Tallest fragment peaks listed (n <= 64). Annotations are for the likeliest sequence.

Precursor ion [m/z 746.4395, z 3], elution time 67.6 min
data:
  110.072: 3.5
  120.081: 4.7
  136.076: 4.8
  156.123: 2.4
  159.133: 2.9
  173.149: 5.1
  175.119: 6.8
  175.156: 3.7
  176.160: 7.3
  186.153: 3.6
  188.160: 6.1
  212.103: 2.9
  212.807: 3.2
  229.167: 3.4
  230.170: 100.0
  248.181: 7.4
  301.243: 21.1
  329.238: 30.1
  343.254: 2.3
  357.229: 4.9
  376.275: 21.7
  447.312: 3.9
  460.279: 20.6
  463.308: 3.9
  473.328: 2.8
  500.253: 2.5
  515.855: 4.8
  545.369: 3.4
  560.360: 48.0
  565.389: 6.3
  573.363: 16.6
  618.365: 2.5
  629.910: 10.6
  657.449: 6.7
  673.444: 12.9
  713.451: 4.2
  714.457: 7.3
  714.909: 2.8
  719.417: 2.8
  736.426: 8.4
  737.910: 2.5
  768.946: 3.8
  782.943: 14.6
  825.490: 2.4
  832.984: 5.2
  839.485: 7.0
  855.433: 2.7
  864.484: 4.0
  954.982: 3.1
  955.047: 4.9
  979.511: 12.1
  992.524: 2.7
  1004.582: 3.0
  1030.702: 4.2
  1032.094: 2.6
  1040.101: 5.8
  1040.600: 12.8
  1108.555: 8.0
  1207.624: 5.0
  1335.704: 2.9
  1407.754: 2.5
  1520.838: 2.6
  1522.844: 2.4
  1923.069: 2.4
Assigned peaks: y1 +K[TMT6plex] (376.275), y2 +S (463.308), y3 +P (560.360), y4 +L (673.444), y5 +K[TMT6plex] (1030.702), y5^2+ (515.855), y6^2+ +V (565.389), y7^2+ +E (629.910), y10^2+ +YQD (832.984), y12^2+ +MI (955.047), b1 +[TMT6plex]-V (329.238), b2 +M (460.279), b3 +I (573.363), b4 +Y (736.426), b5 +Q (864.484), b6 +D (979.511), b7 +E (1108.555), b8 +V (1207.624), b9^2+ +K[TMT6plex] (782.943), b10^2+ +L (839.485), a1 (301.243), a3 (545.369), imm. Y (136.076), intact tag (230.170)
Suggested sequence: [TMT6plex]-VMIYQDEVK[TMT6plex]LPSK[TMT6plex], 99%
Molecular formula: C94[13C]12H176N19[15N]3O27S
Calculated monoisotopic mass: 2236.3110 Da
Backbone bonds with an ion: 12 of 12
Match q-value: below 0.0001
From protein: Caveolae associated protein 1 (CAVIN1, F7CS30)
Position in protein: 184-196
Species: Equus caballus
Precursor neutral mass: 2236.297 Da

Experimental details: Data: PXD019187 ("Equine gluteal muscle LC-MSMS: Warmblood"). The biological material was derived from Equus caballus. Conditions of this sample: strain: Warmblood; material: gluteus medius muscle; mixed groups: myofibrillar myopathy and control horses in one TMT10 set; extract: RIPA buffer protein extract, tryptic peptides. Proteolytic enzyme: trypsin. Instrument used: Q Exactive HF.